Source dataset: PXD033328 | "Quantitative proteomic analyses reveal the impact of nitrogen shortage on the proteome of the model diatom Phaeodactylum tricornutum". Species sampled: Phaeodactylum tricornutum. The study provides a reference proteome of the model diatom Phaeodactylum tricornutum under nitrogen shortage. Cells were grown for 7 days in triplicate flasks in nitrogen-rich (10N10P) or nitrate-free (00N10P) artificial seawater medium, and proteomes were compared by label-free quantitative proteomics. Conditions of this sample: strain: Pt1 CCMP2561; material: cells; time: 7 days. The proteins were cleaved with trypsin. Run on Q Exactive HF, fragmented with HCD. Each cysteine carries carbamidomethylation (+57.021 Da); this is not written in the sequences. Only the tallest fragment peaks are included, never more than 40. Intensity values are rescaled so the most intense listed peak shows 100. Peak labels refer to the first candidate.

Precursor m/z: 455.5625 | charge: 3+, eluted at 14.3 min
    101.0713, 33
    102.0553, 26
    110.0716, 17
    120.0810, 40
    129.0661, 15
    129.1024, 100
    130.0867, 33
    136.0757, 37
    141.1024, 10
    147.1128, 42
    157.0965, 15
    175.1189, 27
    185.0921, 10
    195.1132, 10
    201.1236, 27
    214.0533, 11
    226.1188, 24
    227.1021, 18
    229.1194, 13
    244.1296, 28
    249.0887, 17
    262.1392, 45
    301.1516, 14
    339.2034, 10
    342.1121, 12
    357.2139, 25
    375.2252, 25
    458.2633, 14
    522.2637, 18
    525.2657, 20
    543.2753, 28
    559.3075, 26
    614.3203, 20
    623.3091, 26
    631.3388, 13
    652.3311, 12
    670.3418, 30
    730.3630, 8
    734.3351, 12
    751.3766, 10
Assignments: 147.11 -> y1 +K; 262.14 -> y2 +D; 375.23 -> y3 +I; 522.26 -> y4 +M[Oxidation]; 623.31 -> y5 +T; 751.38 -> y6 +Q; 244.13 -> b2 +KD; 357.21 -> b3 +L; 543.28 -> b5 +EG; 614.32 -> b6 +A; 129.10 -> y1-H2O; 130.09 -> y1-NH3; 458.26 -> y4-CH4SO; 559.31 -> y5-CH4SO; 734.34 -> y6-NH3; 226.12 -> b2-H2O; 227.10 -> b2-NH3; 339.20 -> b3-H2O; 525.27 -> b5-H2O; 129.07 -> int GA; 201.12 -> int DL-CO; 229.12 -> int DL; 249.09 -> int TM[Oxidation]; 301.15 -> int AQT; 101.07 -> imm Q; 102.06 -> imm E
Candidates, best first:
- KDLEGAQTM[Oxidation]IDK [99%]
Mods: oxidation on M9 | Calculated mass: 1363.6653 Da | Mass error: +0.2 ppm | Source protein: Plant heme peroxidase family profile domain-containing protein (PTTT1_LOCUS40768, A0A8J9TAI0) | Measured neutral mass: 1363.666 Da | Order not shown by the fragments: K1-D2, E4-G5